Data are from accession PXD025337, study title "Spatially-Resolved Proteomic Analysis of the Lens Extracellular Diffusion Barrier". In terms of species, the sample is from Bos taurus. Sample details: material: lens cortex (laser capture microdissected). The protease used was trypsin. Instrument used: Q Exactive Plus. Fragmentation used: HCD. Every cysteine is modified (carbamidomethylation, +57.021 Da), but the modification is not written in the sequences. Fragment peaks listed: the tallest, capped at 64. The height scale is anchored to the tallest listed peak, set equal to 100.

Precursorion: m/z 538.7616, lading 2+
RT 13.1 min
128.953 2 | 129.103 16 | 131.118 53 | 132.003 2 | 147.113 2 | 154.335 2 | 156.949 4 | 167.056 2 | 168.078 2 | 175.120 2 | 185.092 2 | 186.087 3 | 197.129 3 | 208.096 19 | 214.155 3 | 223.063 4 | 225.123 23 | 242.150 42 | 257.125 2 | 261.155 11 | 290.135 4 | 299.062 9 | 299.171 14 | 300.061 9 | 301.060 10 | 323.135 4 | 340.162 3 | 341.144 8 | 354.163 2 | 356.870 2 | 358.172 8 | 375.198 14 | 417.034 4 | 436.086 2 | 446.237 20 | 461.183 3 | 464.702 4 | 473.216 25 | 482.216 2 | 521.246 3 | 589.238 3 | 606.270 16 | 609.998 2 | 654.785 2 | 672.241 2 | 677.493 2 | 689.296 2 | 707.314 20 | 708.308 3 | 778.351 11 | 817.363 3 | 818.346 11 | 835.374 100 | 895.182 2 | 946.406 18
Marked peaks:
y1-H2O 129.103
y1 147.113
QG internal 186.087
a2 214.155
b2-NH3 225.123
b2 242.150
QGA internal 257.125
y2 261.155
b3 299.171
y6^2 354.163
y3-NH3 358.172
y3 375.198
y4 446.237
y9-H2O^2 473.216
y9^2 482.216
y5-NH3 589.238
y5 606.270
y6-H2O 689.296
y6 707.314
y7 778.351
y8-H2O 817.363
y8-NH3 818.346
y8 835.374
y9-NH3 946.406
Sequence: LQGATCANNK, probability 0.99
Elemental formula: C42H73N15O16S
Precursor error: +0.6 ppm
Backbone bonds with an ion: 9 of 9
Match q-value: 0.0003
Protein match: Cytoplasmic dynein 1 heavy chain 1 (DYNC1H1, E1BDX8)
Protein's organism: Bos taurus
Precursor neutral mass: 1075.509 Da
Residues the ladder does not order: none